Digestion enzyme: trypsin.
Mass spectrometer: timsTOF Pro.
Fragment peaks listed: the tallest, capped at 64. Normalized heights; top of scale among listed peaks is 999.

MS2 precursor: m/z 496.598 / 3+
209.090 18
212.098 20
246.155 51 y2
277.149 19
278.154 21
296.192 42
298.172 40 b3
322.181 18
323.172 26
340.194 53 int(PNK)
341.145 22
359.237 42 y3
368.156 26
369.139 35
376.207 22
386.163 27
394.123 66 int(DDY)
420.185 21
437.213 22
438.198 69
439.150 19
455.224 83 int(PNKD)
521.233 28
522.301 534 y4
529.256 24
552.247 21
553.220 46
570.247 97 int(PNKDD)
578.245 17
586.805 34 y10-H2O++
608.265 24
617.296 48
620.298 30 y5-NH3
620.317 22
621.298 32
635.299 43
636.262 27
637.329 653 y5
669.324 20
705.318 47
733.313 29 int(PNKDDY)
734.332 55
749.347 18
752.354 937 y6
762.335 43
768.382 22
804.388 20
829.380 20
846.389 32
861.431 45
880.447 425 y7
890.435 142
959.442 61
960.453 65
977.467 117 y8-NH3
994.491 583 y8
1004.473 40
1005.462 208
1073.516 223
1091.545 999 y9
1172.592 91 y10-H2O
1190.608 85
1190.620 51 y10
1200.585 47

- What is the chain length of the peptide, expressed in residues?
  Residue count: 13.

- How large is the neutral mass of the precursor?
  The expression (m/z − 1.00728) × 3 evaluates to 1486.772 Da.

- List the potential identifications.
  TPVVPNKDDYLAR (confidence 0.99)

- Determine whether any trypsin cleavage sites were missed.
  Cleavage did not occur after K7; the total is 1.

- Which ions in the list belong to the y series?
  y2, y3, y4, y5, y6, y7, y8, y9 and y10.

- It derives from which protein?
  Vitellogenin 2 (LOC109046983, A0A8C1RVD0, Cyprinus carpio), residues 270 to 282; it is shared, with other genes numbering 8.